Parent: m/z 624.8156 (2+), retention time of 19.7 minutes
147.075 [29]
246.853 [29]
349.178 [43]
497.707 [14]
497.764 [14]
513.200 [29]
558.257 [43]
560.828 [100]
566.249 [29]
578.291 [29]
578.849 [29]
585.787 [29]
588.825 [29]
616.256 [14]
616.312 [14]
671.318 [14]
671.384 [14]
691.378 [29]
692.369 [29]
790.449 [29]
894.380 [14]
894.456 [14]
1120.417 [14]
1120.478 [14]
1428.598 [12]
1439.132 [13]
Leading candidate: NSEQVLASASSR, strong
Modifications: none | Explained intensity: 21% | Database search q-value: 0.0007 | Observed mass: 1247.617 Da
Fragment ions:
- y6+, 578.291
- y7+, 691.378
- y8+, 790.449
- b5+, 558.257
- precursor-NH3++, 616.312

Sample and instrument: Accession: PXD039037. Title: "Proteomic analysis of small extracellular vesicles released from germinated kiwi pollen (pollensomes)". Derived from Actinidia chinensis. EVs pelleted by ultracentrifugation (100000 g) from germination medium, lysed in RIPA, S-trap trypsin digestion, RP-HPLC (C18 microflow) on TripleTOF 6600+, data-dependent acquisition (Top 30). Recorded for this sample: material: extracellular vesicles from pollen; treatment: germinated pollen; medium: germination medium (10% sucrose, boric acid, calcium nitrate). The proteins had been digested by trypsin. Instrument: TripleTOF 6600.